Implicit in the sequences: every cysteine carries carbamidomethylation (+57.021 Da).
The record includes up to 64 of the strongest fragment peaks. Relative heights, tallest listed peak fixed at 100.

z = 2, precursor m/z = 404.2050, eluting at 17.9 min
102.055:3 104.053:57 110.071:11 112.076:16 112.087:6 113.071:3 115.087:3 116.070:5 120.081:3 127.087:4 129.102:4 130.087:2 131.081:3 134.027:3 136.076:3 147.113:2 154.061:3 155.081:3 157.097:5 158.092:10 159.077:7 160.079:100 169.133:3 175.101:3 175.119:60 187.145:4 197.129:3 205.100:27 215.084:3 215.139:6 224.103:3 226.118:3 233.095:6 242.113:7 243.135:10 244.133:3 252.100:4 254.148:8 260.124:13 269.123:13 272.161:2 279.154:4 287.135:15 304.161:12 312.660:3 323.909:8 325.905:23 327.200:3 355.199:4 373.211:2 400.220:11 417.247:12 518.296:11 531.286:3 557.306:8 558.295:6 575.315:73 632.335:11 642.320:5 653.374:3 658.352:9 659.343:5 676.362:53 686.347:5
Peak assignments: 102.055 (Imm-E), 104.053 (Imm-M), 112.087 (Imm-R-NH3), 131.081 (int. TG-CO), 158.092 (y_1-NH3), 159.077 (int. TG), 175.119 (y_1), 187.145 (int. TL-CO), 197.129 (int. TL-H2O), 205.100 (a_2), 215.084 (b_2-H2O), 215.139 (int. TL), 233.095 (b_2), 242.113 (int. TGT-H2O), 243.135 (int. LE), 254.148 (int. GTL-H2O), 260.124 (int. TGT), 272.161 (int. GTL), 279.154 (y_5-H2O^2+), 287.135 (y_2-NH3), 304.161 (y_2), 373.211 (int. TGTL), 400.220 (y_3-NH3), 417.247 (y_3), 518.296 (y_4), 557.306 (y_5-H2O), 575.315 (y_5), 658.352 (y_6-H2O), 676.362 (y_6)
Suggested sequence: MTGTLER (confidence 99%)
Mods: none
Chemical formula: C32H58N10O12S
Theoretical neutral mass: 806.3956 Da
Bond coverage: 6 of 6
Precursor neutral mass: 806.395 Da
Order taken from the database: none

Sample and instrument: Fragmentation was done with HCD. These are synthetic peptides, not a digest.